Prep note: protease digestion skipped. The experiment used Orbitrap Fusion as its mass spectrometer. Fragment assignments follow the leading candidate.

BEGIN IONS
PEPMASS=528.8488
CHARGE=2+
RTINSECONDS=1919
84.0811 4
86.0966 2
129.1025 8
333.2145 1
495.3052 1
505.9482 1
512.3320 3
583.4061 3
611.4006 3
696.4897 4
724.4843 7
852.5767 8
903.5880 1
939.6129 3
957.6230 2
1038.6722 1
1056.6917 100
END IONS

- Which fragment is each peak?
  m/z 333.2145: y3
m/z 512.3320: b4
m/z 611.4006: b5
m/z 724.4843: b6
m/z 852.5767: b7
m/z 939.6129: b8
m/z 495.3052: b4-17
m/z 583.4061: a5
m/z 696.4897: a6
m/z 1056.6917: parent
m/z 84.0811: immonium K-17
m/z 86.0966: immonium L/I

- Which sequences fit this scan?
    RLNKVIKSV (prob. 99%)

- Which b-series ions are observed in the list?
  b4, b5, b6, b7 and b8.

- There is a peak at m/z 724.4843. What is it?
  The signal at m/z 724.4843 is annotated b6: the first 6 residues (RLNKVI), charge 1+.

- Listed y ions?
  y3.

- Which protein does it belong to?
  DNA damage-binding protein 1 (DDB1, Q16531), residues 1057 to 1065.